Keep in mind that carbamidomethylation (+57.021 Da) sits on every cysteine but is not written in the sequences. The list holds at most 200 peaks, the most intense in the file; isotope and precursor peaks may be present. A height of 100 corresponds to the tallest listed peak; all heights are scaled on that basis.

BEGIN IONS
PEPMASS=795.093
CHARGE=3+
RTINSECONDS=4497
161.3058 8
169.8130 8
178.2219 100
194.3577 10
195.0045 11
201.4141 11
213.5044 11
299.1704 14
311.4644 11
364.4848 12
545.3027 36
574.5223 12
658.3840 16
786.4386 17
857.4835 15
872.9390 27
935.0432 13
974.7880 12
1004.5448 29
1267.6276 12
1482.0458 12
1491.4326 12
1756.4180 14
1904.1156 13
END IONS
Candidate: AQVVAGLPGGTLDEAFAQIGELAR
Confidence in the match: 90%
PTMs: none
Molecular formula: C105H171N29O34
Cleavages seen: 7 of 23
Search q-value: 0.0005
Source protein: Serine/threonine protein phosphatase PstP (MSMEG_0033, A0QNG5)
Position in protein: 391-414
Taxon: Mycolicibacterium smegmatis
Residues the ladder does not order: A1-V3, V4-L7, P8-A15, G20-R24
Fragment ions: 299.1704 b3, 545.3027 y5, 658.3840 y6, 786.4386 y7, 857.4835 y8, 872.9390 y17^2, 1004.5448 y9

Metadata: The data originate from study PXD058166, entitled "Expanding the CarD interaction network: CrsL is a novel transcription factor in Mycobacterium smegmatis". Sample: Mycolicibacterium smegmatis. Sample details: material: cells; genotype: CarD-FLAG; treatment: anhydrotetracycline induction; dose: 1 ng/mL anhydrotetracycline; time: stationary phase (24 h); medium: Middlebrook 7H9 with 0.2% glycerol and 0.05% Tween 80; extract: anti-FLAG immunoprecipitation eluate. Digestion of the proteins employed trypsin. Recorded with HCD fragmentation (instrument: Orbitrap Fusion Lumos).